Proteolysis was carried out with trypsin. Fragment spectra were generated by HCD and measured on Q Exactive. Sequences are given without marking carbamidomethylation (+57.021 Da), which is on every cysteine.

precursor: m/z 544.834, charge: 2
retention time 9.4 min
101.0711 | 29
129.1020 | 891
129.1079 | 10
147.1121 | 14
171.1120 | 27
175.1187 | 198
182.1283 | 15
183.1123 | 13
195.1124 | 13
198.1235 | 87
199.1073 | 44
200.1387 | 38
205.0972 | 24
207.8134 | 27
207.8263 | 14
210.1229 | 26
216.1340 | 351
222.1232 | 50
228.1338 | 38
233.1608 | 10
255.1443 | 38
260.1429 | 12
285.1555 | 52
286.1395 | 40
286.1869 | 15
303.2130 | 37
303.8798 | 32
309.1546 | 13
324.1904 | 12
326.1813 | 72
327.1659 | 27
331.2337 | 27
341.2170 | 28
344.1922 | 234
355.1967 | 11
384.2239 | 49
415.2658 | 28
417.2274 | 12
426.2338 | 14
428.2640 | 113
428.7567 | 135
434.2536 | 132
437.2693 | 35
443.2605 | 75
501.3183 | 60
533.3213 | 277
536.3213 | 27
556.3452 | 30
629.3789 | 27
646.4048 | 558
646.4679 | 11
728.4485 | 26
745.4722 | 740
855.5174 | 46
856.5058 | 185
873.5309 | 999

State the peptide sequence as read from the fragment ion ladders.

The precursor is at m/z 544.834, its charge is 2+, and its neutral mass is 1087.653 Da.

y series from the C-terminal end, starting value H2O + H+ (19.018):
y1 175.1187: +156.1009 = R
y2 303.2130: +128.0943 = K
y3 434.2536: +131.0406 = M
y4 533.3213: +99.0677 = V
y5 646.4048: +113.0835 = L/I
y6 745.4722: +99.0674 = V
y7 873.5309: +128.0587 = Q
MH+ - last y ion: 215.13 = possibly K + S

b series (read from the N-terminus; start 1.007, a proton):
b2 216.1340: +215.1267 = possibly K + S
b3 344.1922: +128.0582 = Q
b4 443.2605: +99.0683 = V
b5 556.3452: +113.0847 = L/I

Sequence with mass gaps: {215.1267}QVLVMKR. Mass does not tell L from I, so L stands for either.

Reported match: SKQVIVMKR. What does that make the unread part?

- SK: calculated 215.127, observed 215.1267
Peptide mass: 1087.654 Da (calculated).

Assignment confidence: almost certain, 99%
Fragment assignments:
  175.1187 y1
  303.2130 y2
  434.2536 y3
  533.3213 y4
  646.4048 y5
  745.4722 y6
  873.5309 y7
  437.2693 y7 2+
  501.3183 y8 2+
  216.1340 b2
  344.1922 b3
  443.2605 b4
  556.3452 b5
  286.1869 y2-NH3
  417.2274 y3-NH3
  629.3789 y5-NH3
  728.4485 y6-NH3
  856.5058 y7-NH3
  428.7567 y7-NH3 2+
  198.1235 b2-H2O
  199.1073 b2-NH3
  326.1813 b3-H2O
  327.1659 b3-NH3
  426.2338 b4-NH3
  415.2658 a4
  536.3213 prec-NH3 2+
  200.1387 QV-CO internal
  228.1338 QV internal
  260.1429 MK internal
  341.2170 QVI internal
  101.0711 Q immonium